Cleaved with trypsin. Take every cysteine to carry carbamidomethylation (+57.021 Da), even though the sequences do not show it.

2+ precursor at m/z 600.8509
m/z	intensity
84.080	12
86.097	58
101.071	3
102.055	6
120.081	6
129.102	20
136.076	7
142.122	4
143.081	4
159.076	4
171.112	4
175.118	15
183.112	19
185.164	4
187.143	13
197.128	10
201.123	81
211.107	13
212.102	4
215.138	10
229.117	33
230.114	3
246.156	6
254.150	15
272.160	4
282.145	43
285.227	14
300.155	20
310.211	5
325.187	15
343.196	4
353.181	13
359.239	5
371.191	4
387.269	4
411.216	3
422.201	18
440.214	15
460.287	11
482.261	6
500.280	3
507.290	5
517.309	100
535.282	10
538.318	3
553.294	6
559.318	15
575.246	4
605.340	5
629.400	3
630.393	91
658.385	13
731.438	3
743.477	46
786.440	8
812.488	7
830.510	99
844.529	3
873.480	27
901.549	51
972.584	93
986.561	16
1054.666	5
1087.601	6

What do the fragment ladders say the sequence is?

The precursor, m/z 600.8509 with charge state 2+, has neutral mass 1199.687 Da.

Reading from the C-terminal end, the y series starts at water plus a proton (19.018):
y1 175.118: +156.100 = R
y2 246.156: +71.038 = A
y3 359.239: +113.083 = L/I
y4 460.287: +101.048 = T
y5 517.309: +57.022 = G
y6 630.393: +113.084 = L/I
y7 743.477: +113.084 = L/I
y8 830.510: +87.033 = S
y9 901.549: +71.039 = A
y10 972.584: +71.035 = A
Between the last y ion and the whole peptide (MH+): 228.11 = a gap, perhaps D + L/I, or E + V, or M + P

b series, reading in from the N-terminus, initial value a proton (1.007):
b2 229.117: +228.110 = a gap, perhaps D + L/I, or E + V, or M + P
b3 300.155: +71.038 = A
b4 371.191: +71.036 = A

Partial sequence: <228.110>AASLLGTLAR. L stands for leucine or isoleucine, which have the same mass.

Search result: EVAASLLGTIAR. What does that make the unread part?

EV accounts for the 228.110 gap (calc. 228.111).
Calculated mass 1199.687 Da; observed 1199.687 Da.

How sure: 99%
Peak identities:
- 517.309: y5
- 830.510: y8
- 972.584: y10
- 630.393: y6
- 201.123: a2
- 86.097: imm. L/I
- 901.549: y9
- 743.477: y7
- 282.145: b3-18
- 229.117: b2
- 300.155: b3
- 440.214: b5-18
- 175.118: y1
- 187.143: internal TI-28
- 211.107: b2-18
- 353.181: b4-18
- 460.287: y4
- 197.128: internal TI-18
- 215.138: internal TI
- 246.156: y2
- 553.294: b6-18
- 102.055: a1
- 359.239: y3
- 212.102: internal AAS-18
- 343.196: a4
- 171.112: internal VA
- 272.160: a3
- 371.191: b4
- 159.076: internal AS
- 143.081: internal AA
- 230.114: internal AAS
- 500.280: y5-17